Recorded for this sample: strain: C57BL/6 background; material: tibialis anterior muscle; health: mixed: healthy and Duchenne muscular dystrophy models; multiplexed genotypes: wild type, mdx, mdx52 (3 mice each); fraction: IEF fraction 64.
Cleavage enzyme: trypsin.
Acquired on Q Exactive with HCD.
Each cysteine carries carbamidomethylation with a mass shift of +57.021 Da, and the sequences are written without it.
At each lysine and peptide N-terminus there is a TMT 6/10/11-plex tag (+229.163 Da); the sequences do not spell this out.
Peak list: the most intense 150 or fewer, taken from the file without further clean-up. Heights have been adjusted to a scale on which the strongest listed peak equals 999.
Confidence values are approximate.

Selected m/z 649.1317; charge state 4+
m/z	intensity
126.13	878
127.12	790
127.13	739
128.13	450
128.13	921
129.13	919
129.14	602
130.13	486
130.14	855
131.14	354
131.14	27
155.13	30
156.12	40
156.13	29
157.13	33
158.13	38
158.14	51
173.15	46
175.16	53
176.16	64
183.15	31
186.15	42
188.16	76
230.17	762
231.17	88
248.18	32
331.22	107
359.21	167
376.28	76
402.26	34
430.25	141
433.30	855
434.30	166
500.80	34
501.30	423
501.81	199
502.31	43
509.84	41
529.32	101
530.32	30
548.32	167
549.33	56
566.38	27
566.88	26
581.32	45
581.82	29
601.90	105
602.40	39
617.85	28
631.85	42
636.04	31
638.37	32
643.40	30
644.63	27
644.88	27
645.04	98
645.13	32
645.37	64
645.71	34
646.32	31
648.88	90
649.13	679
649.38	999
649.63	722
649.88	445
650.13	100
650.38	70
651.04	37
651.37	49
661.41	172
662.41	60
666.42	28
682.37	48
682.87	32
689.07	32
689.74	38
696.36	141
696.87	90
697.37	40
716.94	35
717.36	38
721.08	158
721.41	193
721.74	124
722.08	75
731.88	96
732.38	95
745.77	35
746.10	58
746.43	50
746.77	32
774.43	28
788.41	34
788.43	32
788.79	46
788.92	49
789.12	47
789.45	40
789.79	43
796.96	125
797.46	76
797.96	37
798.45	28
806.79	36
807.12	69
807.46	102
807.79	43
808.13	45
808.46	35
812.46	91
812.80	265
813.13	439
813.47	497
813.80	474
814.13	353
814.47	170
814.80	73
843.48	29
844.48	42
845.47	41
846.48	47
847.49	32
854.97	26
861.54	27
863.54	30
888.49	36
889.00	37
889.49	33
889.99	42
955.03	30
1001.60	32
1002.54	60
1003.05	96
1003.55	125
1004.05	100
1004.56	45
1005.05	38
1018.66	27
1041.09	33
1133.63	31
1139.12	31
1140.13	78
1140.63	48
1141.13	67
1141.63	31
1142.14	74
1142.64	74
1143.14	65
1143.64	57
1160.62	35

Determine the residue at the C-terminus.
Lysine, written K.

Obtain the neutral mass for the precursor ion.
By the relation M = (m/z − 1.00728) × 4, M is 2592.498 Da.

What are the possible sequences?
EAVKDCTEALKLDGK
Probability correct: 0.99

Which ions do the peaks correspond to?
376.28 [y(1)] | 433.30 [y(2)] | 548.32 [y(3)] | 661.41 [y(4)] | 1018.66 [y(5)] | 509.84 [y(5)^2] | 566.38 [y(6)^2] | 601.90 [y(7)^2] | 666.42 [y(8)^2] | 716.94 [y(9)^2] | 796.96 [y(10)^2] | 689.07 [y(12)^3] | 745.77 [y(14)^3] | 359.21 [b(1)] | 430.25 [b(2)] | 529.32 [b(3)] | 1001.60 [b(5)] | 501.30 [b(5)^2] | 581.32 [b(6)^2] | 631.85 [b(7)^2] | 696.36 [b(8)^2] | 731.88 [b(9)^2] | 788.43 [b(10)^2] | 645.04 [b(11)^3] | 721.08 [b(13)^3] | 643.40 [y(4)-H2O] | 331.22 [a(1)] | 402.26 [a(2)] | 644.63 [precursor-H2O^4] | 644.88 [precursor-NH3^4] | 649.13 [precursor^4] | 230.17 [intact tag] | 126.13 [tag reporter] | 127.12 [tag reporter] | 127.13 [tag reporter] | 128.13 [tag reporter] | 128.13 [tag reporter] | 129.13 [tag reporter] | 129.14 [tag reporter] | 130.13 [tag reporter] | 130.14 [tag reporter] | 131.14 [tag reporter] | 131.14 [tag reporter] | 231.17 [intact tag iso1] | 434.30 [y(2) iso1] | 501.81 [b(5)^2 iso1] | 502.31 [b(5)^2 iso2] | 530.32 [b(3) iso1] | 549.33 [y(3) iso1] | 566.88 [y(6)^2 iso1] | 581.82 [b(6)^2 iso1] | 602.40 [y(7)^2 iso1] | 645.13 [precursor-NH3^4 iso1] | 645.37 [precursor-NH3^4 iso2] | 649.38 [precursor^4 iso1] | 649.63 [precursor^4 iso2] | 649.88 [precursor^4 iso3] | 662.41 [y(4) iso1] | 696.87 [b(8)^2 iso1] | 697.37 [b(8)^2 iso2] | 721.41 [b(13)^3 iso1] | 721.74 [b(13)^3 iso2] | 722.08 [b(13)^3 iso3] | 732.38 [b(9)^2 iso1] | 746.10 [y(14)^3 iso1] | 746.43 [y(14)^3 iso2] | 746.77 [y(14)^3 iso3] | 797.46 [y(10)^2 iso1] | 797.96 [y(10)^2 iso2]

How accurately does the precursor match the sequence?
Calculated m/z: 649.1315; error: +0.3 ppm.

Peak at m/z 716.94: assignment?
The ion observed at m/z 716.94 is y(9)^2. It represents the last 9 residues (TEALKLDGK), charge 2+.

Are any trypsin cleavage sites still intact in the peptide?
2, located after K4 and K11.

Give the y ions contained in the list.
y1, y2, y3, y4, y5, y6, y7, y8, y9, y10, y12 and y14.